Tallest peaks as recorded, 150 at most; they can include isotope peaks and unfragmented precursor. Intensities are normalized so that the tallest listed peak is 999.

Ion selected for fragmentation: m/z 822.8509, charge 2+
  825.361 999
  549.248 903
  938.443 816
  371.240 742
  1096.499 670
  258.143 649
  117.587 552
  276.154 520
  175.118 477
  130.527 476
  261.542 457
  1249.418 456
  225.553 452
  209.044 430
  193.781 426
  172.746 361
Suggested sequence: ANM[Oxidation]DTSALFETGDEK
Conf.: fairly confident
Other possibilities: n/a
Modifications: oxidation on M3
Elemental formula: C67H105N17O29S
Calculated monoisotopic mass: 1643.6985 Da
Precursor error: -6.8 ppm
Share of listed intensity explained: 49%
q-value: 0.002
Protein: Uncharacterized protein (NITMOv2_0210, A0A0K2G711)
Protein positions: 140-154
Neutral mass: 1643.687 Da
What each peak is:
| m/z | ion |
|---|---|
| 258.143 | y2-H2O |
| 276.154 | y2 |
| 549.248 | y5 |
| 825.361 | y7 |
| 938.443 | y8 |
| 1096.499 | y10 |

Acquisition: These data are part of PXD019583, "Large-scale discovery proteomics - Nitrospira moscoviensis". The biological material was derived from Nitrospira moscoviensis. Conditions of this sample: run type: fraction series; strain: M-1; genome: NZ_CP011801.1; material: cells; medium: NOB mineral salts medium with nitrite; setting: membrane bioreactor, steady state; extract: soluble protein fraction, high pH reversed-phase fractionated; fraction: high pH fraction 2. Peptides were generated by digestion with trypsin. The mass spectrometer used for acquisition was Q Exactive.